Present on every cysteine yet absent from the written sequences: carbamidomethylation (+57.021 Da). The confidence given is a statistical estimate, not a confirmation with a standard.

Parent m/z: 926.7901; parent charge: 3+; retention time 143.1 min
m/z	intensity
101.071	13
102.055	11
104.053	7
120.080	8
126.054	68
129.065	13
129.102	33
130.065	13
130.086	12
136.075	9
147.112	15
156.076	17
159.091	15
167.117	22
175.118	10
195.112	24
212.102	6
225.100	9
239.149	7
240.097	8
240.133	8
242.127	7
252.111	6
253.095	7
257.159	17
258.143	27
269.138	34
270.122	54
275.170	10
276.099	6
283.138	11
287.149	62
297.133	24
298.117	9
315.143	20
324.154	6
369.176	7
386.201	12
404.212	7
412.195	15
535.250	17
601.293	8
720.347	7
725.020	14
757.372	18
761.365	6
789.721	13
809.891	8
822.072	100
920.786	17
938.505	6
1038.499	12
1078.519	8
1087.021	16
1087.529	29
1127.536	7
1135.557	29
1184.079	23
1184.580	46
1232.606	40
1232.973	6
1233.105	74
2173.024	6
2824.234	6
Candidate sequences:
1. QWPPPPPEYRPVVEQNETVMEQK - 90%
Modified residues: none | Elemental formula: C125H188N32O38S | Explained intensity: 63% | Cleavages seen: 9 of 22 | Source protein: Bm6544 (Bm6544, A0A0I9N4S2) | Residues the ladder does not order: Q1-W2, P7-V19
Peaks accounted for: 822.072 y21+++, 1233.105 y21++ isotope, 287.149 a2, 1184.580 y20++ isotope, 1232.606 y21++, 129.102 y1-H2O, 1135.557 y19++, 1087.529 y18++ isotope, 258.143 y2-NH3, 297.133 b2-H2O, 1184.079 y20++, 315.143 b2, 920.786 prec-H2O+++, 535.250 y4, 257.159 y2-H2O, 1087.021 y18++, 159.091 Imm-W, 412.195 b3, 147.112 y1, 101.071 a1, 789.721 y20+++, 386.201 y3-H2O, 1038.499 y17++, 130.086 y1-NH3, 102.055 Imm-E, 275.170 y2, 298.117 b2-NH3, 136.075 Imm-Y, 1078.519 y18-NH3++, 104.053 Imm-M, 404.212 y3, 324.154 int(PPE)

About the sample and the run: The sample was prepared from Brugia malayi. Sample details: material: whole worms; time: adult male; treatment: PNGase F deglycosylation in 18O water; extract: total tryptic peptides (no enrichment). Proteins were subjected to digestion with trypsin. Analysis was carried out on Q Exactive.